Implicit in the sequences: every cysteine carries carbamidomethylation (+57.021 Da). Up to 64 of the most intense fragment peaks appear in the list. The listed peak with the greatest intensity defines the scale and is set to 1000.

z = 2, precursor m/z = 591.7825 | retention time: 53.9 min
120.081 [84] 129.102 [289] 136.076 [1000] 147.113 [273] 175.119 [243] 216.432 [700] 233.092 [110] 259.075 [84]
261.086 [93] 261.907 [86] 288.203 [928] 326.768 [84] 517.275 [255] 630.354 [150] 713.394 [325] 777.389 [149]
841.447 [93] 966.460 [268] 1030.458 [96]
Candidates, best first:
#1 YNQM[Oxidation]LNDLR 99%
Modifications: oxidation on M4
Formula: C49H79N15O17S
Calculated monoisotopic mass: 1181.5499 Da
Share of listed intensity explained: 61%
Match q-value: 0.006
From protein: DUF945 domain-containing protein (NAMH_0334, B9L7Z9)
Measured neutral mass: 1181.550 Da
Order taken from the database: Y1-Q3, N6-D7
Assignments:
136.076 → imm Y
175.119 → y1
261.086 → b2-17
288.203 → y2
517.275 → y4
630.354 → y5
713.394 → y6-64
777.389 → y6
841.447 → y7-64

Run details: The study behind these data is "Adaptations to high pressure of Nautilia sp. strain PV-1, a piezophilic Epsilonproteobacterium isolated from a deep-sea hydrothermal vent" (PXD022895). Sampled organism(s): Nautilia sp. PV-1. Experimental condition: strain: PV-1; material: cells; genome: NZ_CP026530. Peptides were generated by digestion with trypsin. The peptides were measured on Q Exactive HF.